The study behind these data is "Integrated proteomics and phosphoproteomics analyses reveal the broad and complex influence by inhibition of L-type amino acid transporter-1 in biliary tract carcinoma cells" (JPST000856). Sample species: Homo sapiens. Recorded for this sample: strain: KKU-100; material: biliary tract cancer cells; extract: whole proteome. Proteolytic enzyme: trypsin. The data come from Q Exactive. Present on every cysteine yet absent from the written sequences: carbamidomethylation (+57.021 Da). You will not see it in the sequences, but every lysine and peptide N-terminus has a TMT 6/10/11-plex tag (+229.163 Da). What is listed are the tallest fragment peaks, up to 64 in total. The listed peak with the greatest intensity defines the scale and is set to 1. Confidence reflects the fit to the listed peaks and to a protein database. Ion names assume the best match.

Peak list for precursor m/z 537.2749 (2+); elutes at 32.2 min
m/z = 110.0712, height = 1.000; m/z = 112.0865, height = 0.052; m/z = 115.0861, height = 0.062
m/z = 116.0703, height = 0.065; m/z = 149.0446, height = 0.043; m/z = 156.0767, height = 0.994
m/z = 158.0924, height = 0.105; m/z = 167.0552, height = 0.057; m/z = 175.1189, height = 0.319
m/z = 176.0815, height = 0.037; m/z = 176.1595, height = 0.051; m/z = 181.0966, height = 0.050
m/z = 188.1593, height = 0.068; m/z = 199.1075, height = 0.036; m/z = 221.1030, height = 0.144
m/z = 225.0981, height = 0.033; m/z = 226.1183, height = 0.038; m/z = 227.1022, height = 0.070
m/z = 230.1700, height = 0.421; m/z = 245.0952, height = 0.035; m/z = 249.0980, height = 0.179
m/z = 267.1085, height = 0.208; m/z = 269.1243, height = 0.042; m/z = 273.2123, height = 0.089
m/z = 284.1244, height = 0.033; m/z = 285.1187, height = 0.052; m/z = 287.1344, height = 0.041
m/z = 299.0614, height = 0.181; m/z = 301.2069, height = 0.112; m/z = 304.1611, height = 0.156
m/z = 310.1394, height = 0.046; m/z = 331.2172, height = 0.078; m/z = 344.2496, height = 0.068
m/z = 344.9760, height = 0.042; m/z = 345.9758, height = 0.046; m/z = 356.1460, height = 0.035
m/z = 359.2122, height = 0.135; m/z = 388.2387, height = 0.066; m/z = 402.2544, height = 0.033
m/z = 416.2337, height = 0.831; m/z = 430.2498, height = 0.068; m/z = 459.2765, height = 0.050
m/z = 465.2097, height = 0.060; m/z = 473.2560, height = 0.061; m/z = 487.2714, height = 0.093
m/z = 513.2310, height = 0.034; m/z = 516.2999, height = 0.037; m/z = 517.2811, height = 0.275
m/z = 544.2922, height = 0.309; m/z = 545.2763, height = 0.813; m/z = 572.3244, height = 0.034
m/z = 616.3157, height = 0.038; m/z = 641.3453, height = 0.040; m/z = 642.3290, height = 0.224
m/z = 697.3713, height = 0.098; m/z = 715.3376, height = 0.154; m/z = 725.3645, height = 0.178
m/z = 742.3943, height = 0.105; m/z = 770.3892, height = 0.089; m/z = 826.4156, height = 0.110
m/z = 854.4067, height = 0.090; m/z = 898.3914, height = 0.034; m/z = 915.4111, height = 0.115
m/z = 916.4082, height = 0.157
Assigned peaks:
* 175.1189 = y1 +R
* 304.1611 = y2 +E
* 715.3376 = y7
* 359.2122 = b1 +E
* 430.2498 = b2 +A
* 487.2714 = b3 +G
* 544.2922 = b4 +G
* 641.3453 = b5 +P
* 770.3892 = b6 +E
* 158.0924 = y1-NH3
* 287.1344 = y2-NH3
* 513.2310 = y4-NH3
* 331.2172 = a1
* 402.2544 = a2
* 459.2765 = a3
* 516.2999 = a4
* 742.3943 = a6
* 112.0865 = imm. R-NH3
* 230.1700 = tag ion
Best match: EAGGPEER - 99%
Chemical formula: C41[13C]4H73N12[15N]O17
Mass error: +0.1 ppm
Intensity explained: 25%
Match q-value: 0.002
Source protein: Solute carrier family 38 member 10 (SLC38A10, Q9HBR0)
Position in protein: 866-873
Taxon: Homo sapiens
Neutral mass: 1072.535 Da